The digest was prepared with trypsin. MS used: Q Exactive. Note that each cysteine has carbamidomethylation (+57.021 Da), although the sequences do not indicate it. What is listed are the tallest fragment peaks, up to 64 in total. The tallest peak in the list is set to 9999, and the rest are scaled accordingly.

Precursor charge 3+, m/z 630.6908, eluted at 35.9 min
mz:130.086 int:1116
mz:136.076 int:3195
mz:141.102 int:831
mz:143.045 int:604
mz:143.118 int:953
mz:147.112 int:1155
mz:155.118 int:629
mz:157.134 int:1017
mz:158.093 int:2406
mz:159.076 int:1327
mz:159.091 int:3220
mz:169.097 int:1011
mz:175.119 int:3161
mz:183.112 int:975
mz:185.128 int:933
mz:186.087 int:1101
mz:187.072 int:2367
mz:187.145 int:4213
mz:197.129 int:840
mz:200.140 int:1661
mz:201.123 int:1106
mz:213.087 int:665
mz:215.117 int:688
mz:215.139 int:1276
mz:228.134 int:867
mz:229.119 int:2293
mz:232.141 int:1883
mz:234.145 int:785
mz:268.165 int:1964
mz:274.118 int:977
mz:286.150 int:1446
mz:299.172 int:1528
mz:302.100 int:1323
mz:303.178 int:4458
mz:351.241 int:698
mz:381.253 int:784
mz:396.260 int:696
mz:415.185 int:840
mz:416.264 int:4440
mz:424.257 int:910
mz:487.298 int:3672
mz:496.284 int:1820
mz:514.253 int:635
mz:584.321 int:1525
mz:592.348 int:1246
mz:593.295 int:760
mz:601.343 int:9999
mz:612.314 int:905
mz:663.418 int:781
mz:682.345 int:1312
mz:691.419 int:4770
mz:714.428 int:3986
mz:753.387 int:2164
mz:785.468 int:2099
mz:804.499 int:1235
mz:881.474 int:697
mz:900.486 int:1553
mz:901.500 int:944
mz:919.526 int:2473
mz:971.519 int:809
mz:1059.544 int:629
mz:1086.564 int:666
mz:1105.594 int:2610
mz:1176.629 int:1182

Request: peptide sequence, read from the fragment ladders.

Precursor m/z 630.6908 at 3+ works out to 1889.051 Da neutral mass.

y series, C-terminal end first, starting from the mass of water plus a proton (19.018):
y1 175.119: +156.101 = R
y2 232.141: +57.022 = G
y3 303.178: +71.037 = A
y4 416.264: +113.086 = L/I
y5 487.298: +71.034 = A
y6 601.343: +114.045 = N
y7 714.428: +113.085 = L/I
y8 785.468: +71.040 = A
y9 900.486: +115.018 = D
y(n) 1086.564: +186.078 = a gap that could be W, or A + D, or E + G
Step from the last y ion to MH+: 803.49 = residues left unassigned

b series from the N-terminal end, starting value H+ (1.007):
b(n) 424.257: +423.250 = residues left unassigned
b(n) 592.348: +168.091 = a gap that could be A + P
b(n) 691.419: +99.071 = V
b(n) 804.499: +113.080 = L/I
b(n) 919.526: +115.027 = D
b(n) 1105.594: +186.068 = a gap that could be W, or A + D, or E + G
b(n) 1176.629: +71.035 = A

From b 919.526, y 900.486 and the neutral mass: 71.05 = A

From these steps alone: [423.250][168.091]VLDADALNALAGR. Each L may be isoleucine.

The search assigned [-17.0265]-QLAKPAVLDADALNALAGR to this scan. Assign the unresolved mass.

[-17.0265]-QLAK accounts for the 423.250 gap (calc. 423.248).
PA accounts for the 168.091 gap (calc. 168.090).
Its calculated mass is 1889.037 Da, and the precursor gives 1889.051.

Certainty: very high
Peak assignments: 175.119 -> y1 | 232.141 -> y2 | 303.178 -> y3 | 416.264 -> y4 | 487.298 -> y5 | 601.343 -> y6 | 714.428 -> y7 | 785.468 -> y8 | 900.486 -> y9 | 1086.564 -> y11 | 424.257 -> b4 | 592.348 -> b6 | 691.419 -> b7 | 804.499 -> b8 | 919.526 -> b9 | 1105.594 -> b11 | 1176.629 -> b12 | 158.093 -> y1-NH3 | 215.117 -> y2-NH3 | 286.150 -> y3-NH3 | 584.321 -> y6-NH3 | 197.129 -> a2 | 268.165 -> a3 | 396.260 -> a4 | 663.418 -> a7 | 141.102 -> internal PA-CO | 157.134 -> internal LA-CO | 159.076 -> internal DA-CO | 169.097 -> internal PA | 185.128 -> internal LA | 186.087 -> internal NA | 187.072 -> internal DA | 200.140 -> internal AK | 201.123 -> internal LD-CO | 228.134 -> internal LN | 229.119 -> internal LD | 299.172 -> internal ALN | 302.100 -> internal DAD | 381.253 -> internal PAVL | 415.185 -> internal LDAD